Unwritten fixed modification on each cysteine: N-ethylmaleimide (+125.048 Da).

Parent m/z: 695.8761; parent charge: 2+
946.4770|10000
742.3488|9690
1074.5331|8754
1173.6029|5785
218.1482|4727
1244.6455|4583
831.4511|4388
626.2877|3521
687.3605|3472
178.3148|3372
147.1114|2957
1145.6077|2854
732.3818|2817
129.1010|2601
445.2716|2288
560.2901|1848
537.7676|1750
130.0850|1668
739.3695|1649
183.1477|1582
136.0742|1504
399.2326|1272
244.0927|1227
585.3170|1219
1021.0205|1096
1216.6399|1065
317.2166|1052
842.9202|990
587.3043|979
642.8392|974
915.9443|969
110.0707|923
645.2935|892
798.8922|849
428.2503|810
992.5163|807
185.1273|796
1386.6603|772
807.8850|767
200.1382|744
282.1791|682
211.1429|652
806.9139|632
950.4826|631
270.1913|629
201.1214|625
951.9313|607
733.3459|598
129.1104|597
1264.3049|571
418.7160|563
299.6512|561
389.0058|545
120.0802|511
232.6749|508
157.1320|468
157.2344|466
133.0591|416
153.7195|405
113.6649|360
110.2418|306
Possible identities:
1. RLEWFVDQVAK | confident
Mods: none
Chemical formula: C65H99N17O17
Precursor mass error: -2.0 ppm
Backbone bonds with an ion: 9 of 10
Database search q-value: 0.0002
Observed mass: 1389.738 Da
Order not fixed by the main ion series: R1-L2
Fragment ions:
ion	m/z
F immonium	120.0802
y1-H2O+	129.1010
y1-NH3+	130.0850
y1+	147.1114
y2-H2O+	200.1382
y2-NH3+	201.1214
y2+	218.1482
internal DQ	244.0927
b2+	270.1913
y3+	317.2166
b3+	399.2326
y4-NH3+	428.2503
y4+	445.2716
b8++	537.7676
b4+	585.3170
b9++	587.3043
prec-NH3++	687.3605
b5+	732.3818
b6+	831.4511
b7+	946.4770
y8+	992.5163
b8+	1074.5331
a9+	1145.6077
b9+	1173.6029
y10-H2O+	1216.6399
b10+	1244.6455

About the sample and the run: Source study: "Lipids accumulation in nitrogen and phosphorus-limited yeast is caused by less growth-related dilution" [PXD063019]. The study's record names Yarrowia lipolytica and Rhodotorula toruloides. Recorded for this sample: strain: IFO0880; material: cells; method: label-free data-dependent acquisition, Orbitrap Fusion Lumos. Proteolytic enzyme: trypsin. Precursors were fragmented using HCD.